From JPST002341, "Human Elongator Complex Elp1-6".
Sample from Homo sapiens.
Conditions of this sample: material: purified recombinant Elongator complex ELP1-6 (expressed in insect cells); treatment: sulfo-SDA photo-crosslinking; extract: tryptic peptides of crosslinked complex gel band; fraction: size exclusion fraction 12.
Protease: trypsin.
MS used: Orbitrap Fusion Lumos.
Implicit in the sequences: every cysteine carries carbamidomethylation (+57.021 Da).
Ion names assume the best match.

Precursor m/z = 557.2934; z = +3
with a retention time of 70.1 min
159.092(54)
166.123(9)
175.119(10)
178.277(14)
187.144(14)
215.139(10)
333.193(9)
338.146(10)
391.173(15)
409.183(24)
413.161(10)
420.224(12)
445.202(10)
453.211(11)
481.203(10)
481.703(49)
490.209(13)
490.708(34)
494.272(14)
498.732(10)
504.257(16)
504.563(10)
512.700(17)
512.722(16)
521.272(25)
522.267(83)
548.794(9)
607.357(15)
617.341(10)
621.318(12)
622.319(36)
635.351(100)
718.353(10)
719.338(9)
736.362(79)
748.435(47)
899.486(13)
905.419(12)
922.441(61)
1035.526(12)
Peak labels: 333.193 y2 +WK; 420.224 y3 +S; 521.272 y4 +T; 622.319 y5 +T; 736.362 y6 +N; 922.441 y7 +W; 1035.526 y8 +L; 338.146 b3 +EHA; 409.183 b4 +A; 522.267 b5 +I; 635.351 b6 +I; 748.435 b7 +L; 718.353 y6-H2O; 719.338 y6-NH3; 905.419 y7-NH3; 453.211 y7-NH3^2; 391.173 b4-H2O; 504.257 b5-H2O; 617.341 b6-H2O; 494.272 a5; 607.357 a6; 159.092 imm(W)
Assignment: EHAAIILWNTTSWK (prob. 99%)
Calculated monoisotopic mass: 1668.8624 Da
Precursor mass error: -2.4 ppm
Share of listed intensity explained: 71%
Bond coverage: 10 of 13
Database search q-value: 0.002
Source protein: Elongator complex protein 2 (ELP2, Q6IA86)
Protein positions: 592-605
Taxon: Homo sapiens
Residues whose order the peaks leave open: E1-A3, W13-K14